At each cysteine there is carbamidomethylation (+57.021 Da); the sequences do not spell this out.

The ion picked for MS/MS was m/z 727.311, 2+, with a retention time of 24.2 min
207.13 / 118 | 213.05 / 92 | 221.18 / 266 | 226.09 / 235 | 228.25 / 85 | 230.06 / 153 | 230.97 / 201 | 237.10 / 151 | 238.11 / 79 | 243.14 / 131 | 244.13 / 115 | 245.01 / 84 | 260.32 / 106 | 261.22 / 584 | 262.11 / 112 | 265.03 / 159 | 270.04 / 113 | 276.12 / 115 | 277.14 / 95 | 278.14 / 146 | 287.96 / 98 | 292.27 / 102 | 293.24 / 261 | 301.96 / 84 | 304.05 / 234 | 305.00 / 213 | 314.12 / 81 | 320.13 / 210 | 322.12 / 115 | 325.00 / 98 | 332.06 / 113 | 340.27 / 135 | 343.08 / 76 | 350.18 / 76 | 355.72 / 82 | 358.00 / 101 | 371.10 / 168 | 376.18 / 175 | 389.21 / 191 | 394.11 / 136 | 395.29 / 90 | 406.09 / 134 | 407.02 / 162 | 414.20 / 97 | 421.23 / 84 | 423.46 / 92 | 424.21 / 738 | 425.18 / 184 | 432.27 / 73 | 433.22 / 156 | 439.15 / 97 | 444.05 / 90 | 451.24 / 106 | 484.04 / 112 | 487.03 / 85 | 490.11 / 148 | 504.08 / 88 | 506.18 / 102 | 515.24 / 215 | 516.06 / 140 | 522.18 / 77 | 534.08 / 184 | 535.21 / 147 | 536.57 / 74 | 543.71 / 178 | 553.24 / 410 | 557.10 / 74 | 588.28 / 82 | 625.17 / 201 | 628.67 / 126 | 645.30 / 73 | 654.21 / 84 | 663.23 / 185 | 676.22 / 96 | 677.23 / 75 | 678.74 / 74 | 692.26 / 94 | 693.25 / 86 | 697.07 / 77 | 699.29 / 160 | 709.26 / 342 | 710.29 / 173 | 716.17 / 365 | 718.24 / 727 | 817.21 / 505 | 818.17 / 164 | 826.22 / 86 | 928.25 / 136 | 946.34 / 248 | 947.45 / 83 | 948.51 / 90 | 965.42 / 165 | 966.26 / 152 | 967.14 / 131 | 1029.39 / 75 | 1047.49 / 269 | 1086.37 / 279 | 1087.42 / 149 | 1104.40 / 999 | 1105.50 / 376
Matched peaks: y2 at 261.22, y3 at 424.21, y4 at 553.24, y5 at 716.17, y6 at 817.21, y7 at 946.34, y8 at 1047.49, y9 at 1104.40, b3 at 350.18, b4 at 407.02, y2-H2O at 243.14, y5-NH3 at 699.29, y8-H2O at 1029.39, b3-H2O at 332.06, b4-H2O at 389.21, b5-H2O at 490.11, a3 at 322.12, p-H2O^2 at 718.24, y3 M+1 at 425.18, y6 M+1 at 818.17, y7 M+1 at 947.45, y9 M+1 at 1105.50
Top hit: DAYGTETYEYNK
Reliability: 0.99
Mods: none; Intensity explained: 40%; Cleavages seen: 8 of 11; Protein: tRNA nuclease WapA (wapA, Q07833); Residues: 1221-1232; Taxon: Bacillus subtilis; Residues whose order the peaks leave open: D1-Y3, N11-K12

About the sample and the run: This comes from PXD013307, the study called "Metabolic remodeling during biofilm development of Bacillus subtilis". This sample is of Bacillus subtilis subsp. subtilis NCIB 3610 = ATCC 6051 = DSM 10 origin. The sample: strain: NCIB 3610; material: pellicle biofilm cells; time: 32 h. The peptides result from digestion with trypsin. The spectra were recorded with HCD fragmentation. The fragment scans are low resolution (about ±0.5 m/z).